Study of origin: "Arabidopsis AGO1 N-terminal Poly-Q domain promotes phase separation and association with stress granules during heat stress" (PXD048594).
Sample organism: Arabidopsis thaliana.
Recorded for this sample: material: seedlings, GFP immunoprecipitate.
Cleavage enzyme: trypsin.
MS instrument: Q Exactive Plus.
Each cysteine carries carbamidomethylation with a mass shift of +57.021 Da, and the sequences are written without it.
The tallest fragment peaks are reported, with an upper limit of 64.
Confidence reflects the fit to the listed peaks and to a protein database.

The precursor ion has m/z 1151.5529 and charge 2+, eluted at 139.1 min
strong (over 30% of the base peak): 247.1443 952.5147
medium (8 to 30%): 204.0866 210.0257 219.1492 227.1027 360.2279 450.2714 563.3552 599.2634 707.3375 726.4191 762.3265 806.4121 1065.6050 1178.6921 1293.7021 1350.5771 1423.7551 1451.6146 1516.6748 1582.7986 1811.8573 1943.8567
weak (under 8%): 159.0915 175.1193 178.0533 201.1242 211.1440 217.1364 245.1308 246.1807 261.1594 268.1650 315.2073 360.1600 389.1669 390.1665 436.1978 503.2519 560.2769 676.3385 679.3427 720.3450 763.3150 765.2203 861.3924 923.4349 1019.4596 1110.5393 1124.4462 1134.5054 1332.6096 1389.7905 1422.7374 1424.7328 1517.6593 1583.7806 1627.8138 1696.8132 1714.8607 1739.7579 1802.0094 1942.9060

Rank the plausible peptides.
VFIMDNCEDIIPEYLGFVK [strong, 90%]

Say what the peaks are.
- y8, 952.5147
- b2, 247.1443
- b3, 360.2279
- y9, 1065.6050
- y4, 450.2714
- a2, 219.1492
- int. PEYLGF, 707.3375
- y6, 726.4191
- y15, 1811.8573
- y5, 563.3552
- y11, 1293.7021
- y10, 1178.6921
- y13, 1582.7986
- int. PE, 227.1027
- y12, 1422.7374
- int. PEY, 390.1665
- b9, 1124.4462
- y16, 1942.9060
- b6, 720.3450
- y14, 1696.8132
- int. IPEY, 503.2519
- y2, 246.1807
- int. IP, 211.1440
- int. IM, 245.1308
- b14, 1739.7579
- int. IMD, 360.1600
- b11-H2O, 1332.6096
- int. IM-CO, 217.1364
- int. FI, 261.1594

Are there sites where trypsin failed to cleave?
None were missed.

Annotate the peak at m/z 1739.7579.
The annotation at m/z 1739.7579 is b14, which stands for the first 14 residues (VFIMDNCEDIIPEY), charge 1+.